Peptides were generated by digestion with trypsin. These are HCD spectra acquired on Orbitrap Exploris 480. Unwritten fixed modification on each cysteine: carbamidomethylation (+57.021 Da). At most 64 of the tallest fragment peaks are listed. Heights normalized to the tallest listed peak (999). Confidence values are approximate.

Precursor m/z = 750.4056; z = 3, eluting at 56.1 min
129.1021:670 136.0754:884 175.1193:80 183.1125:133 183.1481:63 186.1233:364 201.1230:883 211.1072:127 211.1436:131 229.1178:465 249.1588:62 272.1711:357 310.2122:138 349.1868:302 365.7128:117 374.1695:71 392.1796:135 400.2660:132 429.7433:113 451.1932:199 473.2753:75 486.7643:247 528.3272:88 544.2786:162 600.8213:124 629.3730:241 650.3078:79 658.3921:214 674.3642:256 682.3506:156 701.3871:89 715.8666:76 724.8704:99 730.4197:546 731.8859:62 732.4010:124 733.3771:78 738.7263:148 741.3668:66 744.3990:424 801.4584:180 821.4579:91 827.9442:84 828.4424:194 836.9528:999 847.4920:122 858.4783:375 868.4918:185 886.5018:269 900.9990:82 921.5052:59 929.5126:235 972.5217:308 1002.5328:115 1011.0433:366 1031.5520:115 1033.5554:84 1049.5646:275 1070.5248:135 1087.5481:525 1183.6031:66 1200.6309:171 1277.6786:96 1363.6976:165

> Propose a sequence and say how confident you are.
EVYGKPLVYLDNGATTQKPR - firm, 99%

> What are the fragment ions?
y1 = 175.1193, y2 = 272.1711, y3 = 400.2660, y4 = 528.3272, y5 = 629.3730, y6 = 730.4197, y6 2+ = 365.7128, y7 = 801.4584, y8 = 858.4783, y8 2+ = 429.7433, y9 = 972.5217, y9 2+ = 486.7643, y10 = 1087.5481, y10 2+ = 544.2786, y11 = 1200.6309, y11 2+ = 600.8213, y12 = 1363.6976, y12 2+ = 682.3506, y13 2+ = 731.8859, y15 2+ = 836.9528, y16 2+ = 900.9990, y17 2+ = 929.5126, y18 2+ = 1011.0433, y18 3+ = 674.3642, b2 = 229.1178, b3 = 392.1796, b8 = 886.5018, b9 = 1049.5646, b11 = 1277.6786, b13 2+ = 724.8704, y10-NH3 = 1070.5248, y11-NH3 = 1183.6031, y15-H2O 2+ = 827.9442, y15-NH3 2+ = 828.4424, y18-NH3 2+ = 1002.5328, b2-H2O = 211.1072, b3-H2O = 374.1695, b8-H2O = 868.4918, b9-H2O = 1031.5520, b13-H2O 2+ = 715.8666, a2 = 201.1230, prec-H2O 3+ = 744.3990, int PL-CO = 183.1481, int GK = 186.1233, int PL = 211.1436, int PLV = 310.2122, int YGK = 349.1868, int PLVY = 473.2753, int PLVYLD = 701.3871, imm(Y) = 136.0754